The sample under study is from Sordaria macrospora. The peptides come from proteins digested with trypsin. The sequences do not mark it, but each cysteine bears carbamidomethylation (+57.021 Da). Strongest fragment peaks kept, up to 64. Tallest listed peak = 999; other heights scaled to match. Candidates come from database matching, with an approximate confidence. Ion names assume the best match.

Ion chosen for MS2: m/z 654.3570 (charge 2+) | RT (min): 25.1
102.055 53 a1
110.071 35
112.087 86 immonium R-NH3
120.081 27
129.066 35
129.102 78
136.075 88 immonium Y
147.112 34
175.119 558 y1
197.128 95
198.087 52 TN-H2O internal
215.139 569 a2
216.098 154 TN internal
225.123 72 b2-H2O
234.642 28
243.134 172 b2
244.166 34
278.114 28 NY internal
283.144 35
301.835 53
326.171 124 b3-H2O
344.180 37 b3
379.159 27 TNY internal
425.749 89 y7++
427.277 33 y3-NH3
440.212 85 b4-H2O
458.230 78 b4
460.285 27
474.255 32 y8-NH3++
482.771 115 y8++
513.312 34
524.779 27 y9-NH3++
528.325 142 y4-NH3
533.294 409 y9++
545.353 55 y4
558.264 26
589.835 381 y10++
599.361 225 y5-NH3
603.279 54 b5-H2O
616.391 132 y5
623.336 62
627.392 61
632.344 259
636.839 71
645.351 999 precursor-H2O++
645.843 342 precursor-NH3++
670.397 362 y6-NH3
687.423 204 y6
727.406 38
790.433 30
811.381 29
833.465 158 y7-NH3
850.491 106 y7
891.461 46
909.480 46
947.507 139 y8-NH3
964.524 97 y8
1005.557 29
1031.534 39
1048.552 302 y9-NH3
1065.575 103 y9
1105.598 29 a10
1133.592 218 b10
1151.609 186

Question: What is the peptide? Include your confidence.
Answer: EITNYAATIRR
Assignment confidence: 0.99

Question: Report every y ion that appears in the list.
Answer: y1, y4, y5, y6, y7, y8, y9 and y10.

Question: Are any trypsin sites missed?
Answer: Cleavage did not occur after R10; the total is 1.

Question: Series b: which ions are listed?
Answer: b2, b3, b4 and b10.

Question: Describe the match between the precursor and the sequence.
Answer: The theoretical value, m/z 654.3570, yields a relative error of +0.1 ppm.